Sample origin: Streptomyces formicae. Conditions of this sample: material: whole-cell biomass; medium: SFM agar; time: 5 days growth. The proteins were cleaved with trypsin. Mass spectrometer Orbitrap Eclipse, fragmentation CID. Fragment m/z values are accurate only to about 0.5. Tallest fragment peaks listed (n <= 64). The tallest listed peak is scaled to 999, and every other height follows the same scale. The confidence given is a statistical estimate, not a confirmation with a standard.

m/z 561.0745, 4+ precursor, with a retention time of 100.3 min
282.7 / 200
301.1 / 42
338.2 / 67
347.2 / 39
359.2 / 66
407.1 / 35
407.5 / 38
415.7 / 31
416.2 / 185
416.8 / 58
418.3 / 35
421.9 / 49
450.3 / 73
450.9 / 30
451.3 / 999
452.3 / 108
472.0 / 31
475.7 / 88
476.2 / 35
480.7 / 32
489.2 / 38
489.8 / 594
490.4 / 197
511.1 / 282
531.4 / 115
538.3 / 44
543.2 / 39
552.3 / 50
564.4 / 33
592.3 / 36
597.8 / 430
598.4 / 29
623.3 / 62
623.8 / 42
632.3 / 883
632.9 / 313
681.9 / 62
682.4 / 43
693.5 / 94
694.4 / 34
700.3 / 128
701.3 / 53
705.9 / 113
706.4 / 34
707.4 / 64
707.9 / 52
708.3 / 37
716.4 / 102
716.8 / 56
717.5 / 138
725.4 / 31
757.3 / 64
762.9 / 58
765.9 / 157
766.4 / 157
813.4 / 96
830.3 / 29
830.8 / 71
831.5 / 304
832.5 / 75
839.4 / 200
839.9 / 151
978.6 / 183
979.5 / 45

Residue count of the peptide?
14 residues.

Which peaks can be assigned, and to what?
282.7 y2^2, 418.3 b1, 451.3 y1, 452.3 y1 13C, 489.8 b5^2, 531.4 b2, 564.4 y2, 632.3 y9^2, 681.9 b9^2, 693.5 y3, 694.4 y3 13C, 705.9 y10^2, 716.4 b10-18^2, 717.5 b3, 725.4 b10^2, 762.9 y11^2, 765.9 b11-18^2, 813.4 b4-18, 831.5 b4, 832.5 b4 13C, 839.4 b12^2, 978.6 b5, 979.5 b5 13C

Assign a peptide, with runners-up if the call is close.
{"(+304.21)-LLWNFPDATSVEIK(+304.21)": 0.99}

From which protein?
Choice-of-anchor A family protein (KY5_0764, A0A291Q2F1), residues 297 to 310.

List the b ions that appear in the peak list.
b1, b2, b3, b4, b5, b9, b10 and b12.

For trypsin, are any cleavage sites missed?
None were missed.